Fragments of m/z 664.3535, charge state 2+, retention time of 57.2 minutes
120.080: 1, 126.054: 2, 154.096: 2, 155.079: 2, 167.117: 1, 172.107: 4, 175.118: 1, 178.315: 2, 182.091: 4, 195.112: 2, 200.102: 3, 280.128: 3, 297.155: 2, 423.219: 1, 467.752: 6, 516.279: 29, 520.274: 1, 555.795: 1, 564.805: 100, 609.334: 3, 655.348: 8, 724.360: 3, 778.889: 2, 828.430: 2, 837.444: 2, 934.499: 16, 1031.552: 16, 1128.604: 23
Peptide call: QAPPPLDTSFVR (confident, 99%)
Mods: none
Error: -0.6 ppm
Explained intensity: 95%
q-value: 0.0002
Order not shown by the fragments: Q1-A2, T8-V11
Assigned peaks:
120.080: 1 [F immonium], 126.054: 2 [none], 154.096: 2 [none], 155.079: 2 [none], 167.117: 1 [internal PP-CO], 172.107: 4 [a2], 175.118: 1 [y1], 178.315: 2 [none], 182.091: 4 [b2-H2O], 195.112: 2 [internal PP], 200.102: 3 [b2], 280.128: 3 [b3-NH3], 297.155: 2 [b3], 423.219: 1 [none], 467.752: 6 [y8(2+)], 516.279: 29 [y9(2+)], 520.274: 1 [internal PPPLD], 555.795: 1 [y10-H2O(2+)], 564.805: 100 [y10(2+)], 609.334: 3 [y5], 655.348: 8 [p-H2O(2+)], 724.360: 3 [y6], 778.889: 2 [none], 828.430: 2 [none], 837.444: 2 [y7], 934.499: 16 [y8], 1031.552: 16 [y9], 1128.604: 23 [y10]

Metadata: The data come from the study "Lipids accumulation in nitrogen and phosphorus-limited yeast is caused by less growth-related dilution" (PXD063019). The study covers Yarrowia lipolytica and Rhodotorula toruloides. Recorded for this sample: strain: IFO0880; material: cells; method: label-free data-dependent acquisition, Orbitrap Fusion Lumos. The protein sample was treated with trypsin for digestion. Fragmentation: HCD.